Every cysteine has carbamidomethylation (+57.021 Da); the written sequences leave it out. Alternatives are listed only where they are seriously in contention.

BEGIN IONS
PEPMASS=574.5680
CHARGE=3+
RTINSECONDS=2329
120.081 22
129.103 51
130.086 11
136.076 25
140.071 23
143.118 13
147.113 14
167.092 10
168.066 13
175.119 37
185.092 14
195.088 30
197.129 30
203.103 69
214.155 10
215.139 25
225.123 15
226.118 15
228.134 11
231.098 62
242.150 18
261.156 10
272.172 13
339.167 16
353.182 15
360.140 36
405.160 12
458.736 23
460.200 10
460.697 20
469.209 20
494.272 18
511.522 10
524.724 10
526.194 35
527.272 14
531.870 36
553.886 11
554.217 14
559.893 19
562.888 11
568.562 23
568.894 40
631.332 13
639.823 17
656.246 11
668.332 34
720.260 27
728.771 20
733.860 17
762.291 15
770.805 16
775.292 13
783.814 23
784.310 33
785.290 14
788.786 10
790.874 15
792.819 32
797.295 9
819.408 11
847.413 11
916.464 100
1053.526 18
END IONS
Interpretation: no reliable match
Measured neutral mass: 1720.682 Da

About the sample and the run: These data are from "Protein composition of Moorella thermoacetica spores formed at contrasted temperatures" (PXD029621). This sample is of Moorella thermoacetica ATCC 39073 origin. The study asks how sporulation temperature affects the structure and protein composition of Moorella thermoacetica spores. Spores were produced at the optimal (55 °C) or low-limit (45 °C) temperature, and total spore protein extracts were compared by label-free shotgun proteomics on three biological replicates per temperature. The proteins underwent trypsin digestion. Instrument: Exactive Plus, HCD.